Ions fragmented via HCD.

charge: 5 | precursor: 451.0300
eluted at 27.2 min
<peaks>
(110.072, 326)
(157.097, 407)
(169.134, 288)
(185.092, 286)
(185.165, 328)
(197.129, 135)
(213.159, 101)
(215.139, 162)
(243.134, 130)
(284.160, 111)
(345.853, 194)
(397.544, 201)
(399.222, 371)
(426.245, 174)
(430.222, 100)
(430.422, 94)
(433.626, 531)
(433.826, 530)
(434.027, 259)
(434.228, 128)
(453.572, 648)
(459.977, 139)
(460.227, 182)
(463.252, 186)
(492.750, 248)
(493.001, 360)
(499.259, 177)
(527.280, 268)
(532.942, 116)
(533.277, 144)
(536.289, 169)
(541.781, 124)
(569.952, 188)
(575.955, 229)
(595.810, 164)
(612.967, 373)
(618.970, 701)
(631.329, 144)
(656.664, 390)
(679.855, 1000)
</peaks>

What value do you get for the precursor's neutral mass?
2250.114 Da, the result of (m/z minus 1.00728) times 5.

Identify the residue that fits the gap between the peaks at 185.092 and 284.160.
A gap of 99.068 fits valine (V), residue mass 99.068.

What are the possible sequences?
SPVLEETHPAHQQGASRPGPR, almost certain, 99%

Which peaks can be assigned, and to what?
110.072,imm. H
157.097,a2
169.134,internal PV-CO
185.092,b2
185.165,internal VL-CO
197.129,internal PV
213.159,internal VL
215.139,internal LE-CO
243.134,internal LE
284.160,b3
397.544,y11^3
399.222,y8^2
426.245,y4
433.626,y20^5
433.826,y20^5 isotope
434.027,y20^5 2nd isotope
434.228,y20^5 3rd isotope
453.572,y13^3
463.252,y9^2
499.259,y14^3
527.280,y10^2
532.942,y15^3
533.277,y15^3 isotope
575.955,y16^3
595.810,y11^2
618.970,y17^3
631.329,y12^2
656.664,y18^3
679.855,y13^2